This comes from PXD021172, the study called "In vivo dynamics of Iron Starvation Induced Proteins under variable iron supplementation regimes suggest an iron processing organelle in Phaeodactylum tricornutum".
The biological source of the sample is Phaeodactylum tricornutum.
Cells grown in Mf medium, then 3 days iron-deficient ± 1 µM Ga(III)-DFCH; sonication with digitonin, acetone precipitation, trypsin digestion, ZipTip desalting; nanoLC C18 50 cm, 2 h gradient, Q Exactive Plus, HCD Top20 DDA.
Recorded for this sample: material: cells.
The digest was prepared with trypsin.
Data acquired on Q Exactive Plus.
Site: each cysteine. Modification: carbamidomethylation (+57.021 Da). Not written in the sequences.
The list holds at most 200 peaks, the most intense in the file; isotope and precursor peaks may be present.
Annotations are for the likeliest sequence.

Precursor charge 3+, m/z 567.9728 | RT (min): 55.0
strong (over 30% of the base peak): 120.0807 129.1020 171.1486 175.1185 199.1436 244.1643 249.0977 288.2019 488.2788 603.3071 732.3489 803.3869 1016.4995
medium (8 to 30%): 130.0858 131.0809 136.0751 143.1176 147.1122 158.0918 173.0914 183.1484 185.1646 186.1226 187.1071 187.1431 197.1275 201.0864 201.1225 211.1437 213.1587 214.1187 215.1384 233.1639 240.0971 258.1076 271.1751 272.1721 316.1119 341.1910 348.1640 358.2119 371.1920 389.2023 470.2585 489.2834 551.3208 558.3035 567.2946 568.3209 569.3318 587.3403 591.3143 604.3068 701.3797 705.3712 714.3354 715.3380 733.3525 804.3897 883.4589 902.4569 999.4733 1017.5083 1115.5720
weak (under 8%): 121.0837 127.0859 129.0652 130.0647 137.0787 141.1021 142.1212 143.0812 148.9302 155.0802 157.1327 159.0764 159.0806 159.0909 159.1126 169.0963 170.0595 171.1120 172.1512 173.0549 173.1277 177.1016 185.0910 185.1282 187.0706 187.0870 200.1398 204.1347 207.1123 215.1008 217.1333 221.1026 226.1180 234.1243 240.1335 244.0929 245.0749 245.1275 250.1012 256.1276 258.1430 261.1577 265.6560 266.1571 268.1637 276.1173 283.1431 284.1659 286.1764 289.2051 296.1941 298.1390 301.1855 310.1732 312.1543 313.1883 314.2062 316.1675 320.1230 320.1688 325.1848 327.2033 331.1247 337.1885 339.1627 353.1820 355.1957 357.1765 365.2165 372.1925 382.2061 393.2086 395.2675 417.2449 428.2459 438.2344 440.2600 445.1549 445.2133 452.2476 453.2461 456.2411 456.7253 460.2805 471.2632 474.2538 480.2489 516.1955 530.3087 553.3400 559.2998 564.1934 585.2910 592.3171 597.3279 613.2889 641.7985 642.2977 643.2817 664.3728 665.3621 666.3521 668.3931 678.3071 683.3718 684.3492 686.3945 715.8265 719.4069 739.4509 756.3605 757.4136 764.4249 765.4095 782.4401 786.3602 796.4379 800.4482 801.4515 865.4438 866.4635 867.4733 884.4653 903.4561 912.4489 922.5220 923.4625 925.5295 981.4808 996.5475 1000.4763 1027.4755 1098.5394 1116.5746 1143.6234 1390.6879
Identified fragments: y7 at 803.3869; y6 at 732.3489; a2 at 171.1486; y4 at 488.2788; y5 at 603.3071; y2 at 288.2019; y1 at 175.1185; b2 at 199.1436; y9 at 1016.4995; y7 13C at 804.3897; y6 13C at 733.3525; int. VN at 214.1187; y8 at 902.4569; int. LV-CO at 185.1646; int. SST-H2O at 258.1076; b6 at 587.3403; int. VN-CO at 186.1226; y1-NH3 at 158.0918; int. VA-CO at 143.1176; int. VS at 187.1071; y10 at 1115.5720; int. LV at 213.1587; y6-H2O at 714.3354; y5 13C at 604.3068; int. AE at 201.0864; y9 13C at 1017.5083; int. TL at 215.1384; int. SSTL at 389.2023; y9-NH3 at 999.4733; y4 13C at 489.2834; int. TL-H2O at 197.1275; y2-NH3 at 271.1751; int. TL-CO at 187.1431; int. AED at 316.1119; int. AE-CO at 173.0914; y6-H2O 13C at 715.3380; y3 at 417.2449; b5-H2O at 456.2411; b8 at 800.4482; int. VA at 171.1120; y8 13C at 903.4561; int. SST at 276.1173; b5 at 474.2538; b7-H2O at 668.3931; b3 at 286.1764; int. VS-H2O at 169.0963; int. DA-CO at 159.0764; b8-H2O at 782.4401; y10-NH3 at 1098.5394; int. ED at 245.0749; b3-H2O at 268.1637; b4-H2O at 355.1957; int. DA at 187.0706; int. TLV-H2O at 296.1941; y10 13C at 1116.5746; int. VS-CO at 159.1126; int. VNV at 313.1883; a2 13C at 172.1512; y9-NH3 13C at 1000.4763; int. LVN at 327.2033; y5-H2O at 585.2910; y2 13C at 289.2051; int. TLV at 314.2062; y7-NH3 at 786.3602; b8 13C at 801.4515; int. TLVN at 428.2459; int. EDAE at 445.1549
Candidate: VVSSTLVNVAEDAELR
Chance of being right: 0.99
Mods: none; Mass error: +1.2 ppm; Share of listed intensity explained: 56%; Bond coverage: 13 of 15; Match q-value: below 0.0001; Organism: Phaeodactylum tricornutum